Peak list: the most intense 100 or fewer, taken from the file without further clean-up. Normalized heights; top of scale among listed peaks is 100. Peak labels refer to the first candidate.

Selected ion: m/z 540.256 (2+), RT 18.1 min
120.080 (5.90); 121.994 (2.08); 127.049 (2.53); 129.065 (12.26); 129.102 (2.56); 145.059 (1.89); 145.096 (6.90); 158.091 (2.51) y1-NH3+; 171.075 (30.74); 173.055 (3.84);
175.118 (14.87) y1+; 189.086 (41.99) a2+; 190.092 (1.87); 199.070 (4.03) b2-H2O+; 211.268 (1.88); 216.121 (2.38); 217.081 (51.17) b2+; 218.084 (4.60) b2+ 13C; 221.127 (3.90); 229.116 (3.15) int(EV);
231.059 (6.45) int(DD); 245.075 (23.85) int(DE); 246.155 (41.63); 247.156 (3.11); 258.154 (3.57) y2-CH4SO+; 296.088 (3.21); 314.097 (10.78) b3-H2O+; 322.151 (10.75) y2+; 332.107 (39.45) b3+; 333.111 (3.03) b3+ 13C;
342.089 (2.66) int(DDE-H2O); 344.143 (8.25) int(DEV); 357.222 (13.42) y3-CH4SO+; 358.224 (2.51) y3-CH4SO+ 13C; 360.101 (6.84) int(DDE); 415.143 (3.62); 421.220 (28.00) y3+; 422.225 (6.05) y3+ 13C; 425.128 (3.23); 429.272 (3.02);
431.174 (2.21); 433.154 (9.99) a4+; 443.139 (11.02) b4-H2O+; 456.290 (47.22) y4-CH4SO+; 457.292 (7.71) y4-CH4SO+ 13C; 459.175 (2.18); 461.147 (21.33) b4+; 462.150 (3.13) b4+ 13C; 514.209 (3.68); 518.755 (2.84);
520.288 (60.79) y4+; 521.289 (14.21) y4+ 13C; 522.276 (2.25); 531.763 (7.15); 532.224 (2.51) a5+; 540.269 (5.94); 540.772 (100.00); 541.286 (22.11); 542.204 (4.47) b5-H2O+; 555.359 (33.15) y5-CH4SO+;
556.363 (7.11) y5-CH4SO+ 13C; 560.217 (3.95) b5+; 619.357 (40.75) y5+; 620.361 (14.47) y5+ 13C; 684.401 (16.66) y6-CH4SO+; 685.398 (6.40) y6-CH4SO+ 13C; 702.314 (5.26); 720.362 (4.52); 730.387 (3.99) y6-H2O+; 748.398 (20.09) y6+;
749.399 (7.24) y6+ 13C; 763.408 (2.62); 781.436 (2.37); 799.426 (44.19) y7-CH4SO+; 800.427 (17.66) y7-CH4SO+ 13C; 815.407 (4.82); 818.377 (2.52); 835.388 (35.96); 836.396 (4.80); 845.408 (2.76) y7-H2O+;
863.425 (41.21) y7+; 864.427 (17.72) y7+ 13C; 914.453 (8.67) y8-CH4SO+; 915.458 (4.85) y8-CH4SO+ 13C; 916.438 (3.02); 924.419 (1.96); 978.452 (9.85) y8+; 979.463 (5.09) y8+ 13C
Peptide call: TDDEVVVM[Oxidation]R - 99%
Modifications: oxidation on M8; Formula: C43H74N12O18S; Matched intensity: 69%; Cleavages seen: 8 of 8; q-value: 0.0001; Residues whose order the peaks leave open: none

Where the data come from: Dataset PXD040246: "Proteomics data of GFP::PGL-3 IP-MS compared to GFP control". The sample was prepared from Caenorhabditis elegans. Recorded for this sample: material: embryos; treatment: heat stress (26 °C); extract: GFP-Trap immunoprecipitation. Proteins were digested with trypsin. Instrument: Orbitrap Exploris 480, HCD.